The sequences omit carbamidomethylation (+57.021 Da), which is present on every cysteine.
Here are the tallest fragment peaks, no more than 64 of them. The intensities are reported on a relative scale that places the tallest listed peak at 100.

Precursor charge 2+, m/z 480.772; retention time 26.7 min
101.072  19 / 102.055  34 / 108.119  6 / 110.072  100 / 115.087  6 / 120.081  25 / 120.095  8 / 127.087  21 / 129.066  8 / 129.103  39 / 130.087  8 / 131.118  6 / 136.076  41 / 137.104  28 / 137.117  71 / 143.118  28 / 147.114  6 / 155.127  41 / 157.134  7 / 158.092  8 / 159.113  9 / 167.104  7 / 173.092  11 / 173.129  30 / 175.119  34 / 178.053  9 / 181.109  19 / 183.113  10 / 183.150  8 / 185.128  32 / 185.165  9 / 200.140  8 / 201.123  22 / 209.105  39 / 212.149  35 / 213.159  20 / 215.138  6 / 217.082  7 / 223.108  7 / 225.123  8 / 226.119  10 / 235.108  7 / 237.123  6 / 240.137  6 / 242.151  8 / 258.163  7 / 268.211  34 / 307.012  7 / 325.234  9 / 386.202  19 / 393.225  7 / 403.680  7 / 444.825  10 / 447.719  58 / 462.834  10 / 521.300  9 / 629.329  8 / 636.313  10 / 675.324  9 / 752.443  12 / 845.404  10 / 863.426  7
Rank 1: HAALQDIGK[Label:13C(6)15N(2)]
How sure: 99%
Modified residues: a heavy SILAC label on K9 | Formula: C35[13C]6H69N11[15N]2O13 | Calculated mass: 959.5280 Da | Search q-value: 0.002 | Protein: RNA-binding protein NOB1 (NOB1, Q9ULX3) | Protein positions: 17-25 | Order taken from the database: H1-A2, A3-L4, Q5-D6
Marked peaks:
101.072  19 = immonium Q / 102.055  34 = unknown / 108.119  6 = unknown / 110.072  100 = immonium H / 115.087  6 = unknown / 120.081  25 = unknown / 120.095  8 = unknown / 127.087  21 = unknown / 129.066  8 = unknown / 129.103  39 = unknown / 130.087  8 = unknown / 131.118  6 = unknown / 136.076  41 = unknown / 137.104  28 = unknown / 137.117  71 = y1-H2O / 143.118  28 = unknown / 147.114  6 = unknown / 155.127  41 = y1 / 157.134  7 = unknown / 158.092  8 = unknown / 159.113  9 = unknown / 167.104  7 = unknown / 173.092  11 = unknown / 173.129  30 = unknown / 175.119  34 = unknown / 178.053  9 = unknown / 181.109  19 = a2 / 183.113  10 = unknown / 183.150  8 = unknown / 185.128  32 = unknown / 185.165  9 = unknown / 200.140  8 = unknown / 201.123  22 = unknown / 209.105  39 = b2 / 212.149  35 = y2 / 213.159  20 = unknown / 215.138  6 = unknown / 217.082  7 = unknown / 223.108  7 = unknown / 225.123  8 = unknown / 226.119  10 = unknown / 235.108  7 = unknown / 237.123  6 = unknown / 240.137  6 = unknown / 242.151  8 = unknown / 258.163  7 = unknown / 268.211  34 = unknown / 307.012  7 = unknown / 325.234  9 = y3 / 386.202  19 = unknown / 393.225  7 = b4 / 403.680  7 = unknown / 444.825  10 = unknown / 447.719  58 = unknown / 462.834  10 = unknown / 521.300  9 = unknown / 629.329  8 = unknown / 636.313  10 = b6 / 675.324  9 = unknown / 752.443  12 = y7 / 845.404  10 = unknown / 863.426  7 = unknown

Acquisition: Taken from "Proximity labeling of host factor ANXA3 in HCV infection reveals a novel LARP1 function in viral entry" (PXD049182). Conditions of this sample: organism: Homo sapiens; hepatitis C virus; strain: Huh7.5; material: cell lysate streptavidin pull-down; extract: biotinylated proteins, streptavidin enrichment, in-gel trypsin digest. Peptides were generated by digestion with trypsin. Fragmentation was carried out by HCD, with Q Exactive as the instrument.